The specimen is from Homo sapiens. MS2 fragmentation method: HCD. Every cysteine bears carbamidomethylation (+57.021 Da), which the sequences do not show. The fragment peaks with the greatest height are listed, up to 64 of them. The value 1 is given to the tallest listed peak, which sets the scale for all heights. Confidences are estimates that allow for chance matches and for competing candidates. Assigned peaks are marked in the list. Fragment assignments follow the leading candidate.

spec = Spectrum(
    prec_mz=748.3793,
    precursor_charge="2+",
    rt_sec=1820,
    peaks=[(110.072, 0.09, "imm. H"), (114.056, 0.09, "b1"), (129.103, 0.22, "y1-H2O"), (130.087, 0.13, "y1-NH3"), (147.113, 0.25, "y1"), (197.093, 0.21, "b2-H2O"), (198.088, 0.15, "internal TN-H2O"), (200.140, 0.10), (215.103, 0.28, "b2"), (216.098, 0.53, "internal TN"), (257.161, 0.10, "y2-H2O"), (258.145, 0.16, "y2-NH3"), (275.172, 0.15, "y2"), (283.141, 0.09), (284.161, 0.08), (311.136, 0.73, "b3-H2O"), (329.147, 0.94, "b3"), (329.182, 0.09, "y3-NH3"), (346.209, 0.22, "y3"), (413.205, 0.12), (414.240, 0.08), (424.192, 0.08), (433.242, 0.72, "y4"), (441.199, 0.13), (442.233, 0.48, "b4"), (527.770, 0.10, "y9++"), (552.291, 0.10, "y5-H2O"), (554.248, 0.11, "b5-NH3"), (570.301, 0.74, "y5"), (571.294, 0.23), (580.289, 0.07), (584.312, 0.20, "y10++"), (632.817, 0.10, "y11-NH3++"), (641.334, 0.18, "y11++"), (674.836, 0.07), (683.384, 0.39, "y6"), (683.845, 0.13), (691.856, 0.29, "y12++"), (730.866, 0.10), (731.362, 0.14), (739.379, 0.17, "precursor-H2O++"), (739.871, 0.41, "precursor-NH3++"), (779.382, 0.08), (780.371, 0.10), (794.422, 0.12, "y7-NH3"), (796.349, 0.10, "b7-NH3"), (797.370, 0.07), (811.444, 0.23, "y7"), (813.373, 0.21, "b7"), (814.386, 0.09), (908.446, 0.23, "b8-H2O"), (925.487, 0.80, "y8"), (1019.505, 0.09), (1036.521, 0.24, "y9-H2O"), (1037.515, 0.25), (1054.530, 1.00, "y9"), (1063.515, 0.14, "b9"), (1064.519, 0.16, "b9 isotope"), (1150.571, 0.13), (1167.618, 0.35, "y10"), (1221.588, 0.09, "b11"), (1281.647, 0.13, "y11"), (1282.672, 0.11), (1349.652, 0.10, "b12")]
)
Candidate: [+42.0106]-ATNLENQLHSAQK (prob. 99%)
Precursor error: +0.9 ppm | Explained intensity: 84% | Bonds covered: 12 of 12 | Source protein: Coiled-coil domain-containing protein 92 (CCDC92, Q53HC0) | Position in protein: 20-32 | Protein's organism: Homo sapiens | Neutral mass: 1494.744 Da | Stretches of unproven order: none